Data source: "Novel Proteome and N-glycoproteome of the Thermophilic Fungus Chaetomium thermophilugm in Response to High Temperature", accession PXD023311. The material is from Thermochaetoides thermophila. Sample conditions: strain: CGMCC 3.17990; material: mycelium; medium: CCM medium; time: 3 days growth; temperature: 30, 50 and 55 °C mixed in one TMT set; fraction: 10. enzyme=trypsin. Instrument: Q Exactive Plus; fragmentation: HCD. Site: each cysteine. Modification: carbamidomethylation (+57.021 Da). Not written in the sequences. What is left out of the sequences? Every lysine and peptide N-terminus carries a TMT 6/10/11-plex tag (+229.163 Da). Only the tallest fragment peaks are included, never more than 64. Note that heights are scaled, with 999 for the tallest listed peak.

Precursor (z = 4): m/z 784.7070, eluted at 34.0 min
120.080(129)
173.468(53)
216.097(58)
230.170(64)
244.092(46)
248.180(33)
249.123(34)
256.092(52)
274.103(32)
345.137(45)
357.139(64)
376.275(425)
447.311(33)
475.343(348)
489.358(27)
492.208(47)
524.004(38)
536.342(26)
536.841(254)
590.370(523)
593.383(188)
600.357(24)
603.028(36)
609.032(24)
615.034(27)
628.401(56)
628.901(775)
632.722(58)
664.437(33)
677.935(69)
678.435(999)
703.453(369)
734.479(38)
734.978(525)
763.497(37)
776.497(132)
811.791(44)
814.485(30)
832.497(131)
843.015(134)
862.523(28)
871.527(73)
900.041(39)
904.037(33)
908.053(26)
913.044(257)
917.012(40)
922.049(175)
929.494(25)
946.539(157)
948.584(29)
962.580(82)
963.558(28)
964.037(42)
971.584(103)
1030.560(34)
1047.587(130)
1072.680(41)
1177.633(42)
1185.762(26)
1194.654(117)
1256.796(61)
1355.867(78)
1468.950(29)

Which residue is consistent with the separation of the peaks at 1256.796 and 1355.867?
Gap: 99.071 | Match: valine (V) | Residue mass: 99.068

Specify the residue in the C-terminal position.
K = lysine.

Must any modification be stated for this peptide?
Reportable modification: yes; deamidation on N12.

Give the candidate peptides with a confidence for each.
1) KSILGDIAVLTN[+0.9840]GTVFTNELDVK (prob. 95%)

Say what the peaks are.
120.080 -> Imm-F; 216.097 -> TN internal; 230.170 -> whole tag; 244.092 -> NE internal; 249.123 -> FT internal; 256.092 -> TN[+0.9840]G-18 internal; 274.103 -> TN[+0.9840]G internal; 345.137 -> TNE internal; 376.275 -> y1; 475.343 -> y2; 492.208 -> FTNE internal; 536.841 -> b6^2; 590.370 -> y3; 593.383 -> b7^2; 628.901 -> b8^2; 678.435 -> b9^2; 703.453 -> y4; 734.978 -> b10^2; 776.497 -> b11-18^2; 814.485 -> y5-18; 832.497 -> y5; 843.015 -> b12^2; 862.523 -> b13-18^2; 871.527 -> b13^2; 913.044 -> b14-18^2; 922.049 -> b14^2; 946.539 -> y6; 962.580 -> b15-18^2; 971.584 -> b15^2; 1030.560 -> y7-17; 1047.587 -> y7; 1072.680 -> b6; 1177.633 -> y8-17; 1185.762 -> b7; 1194.654 -> y8; 1256.796 -> b8; 1355.867 -> b9; 1468.950 -> b10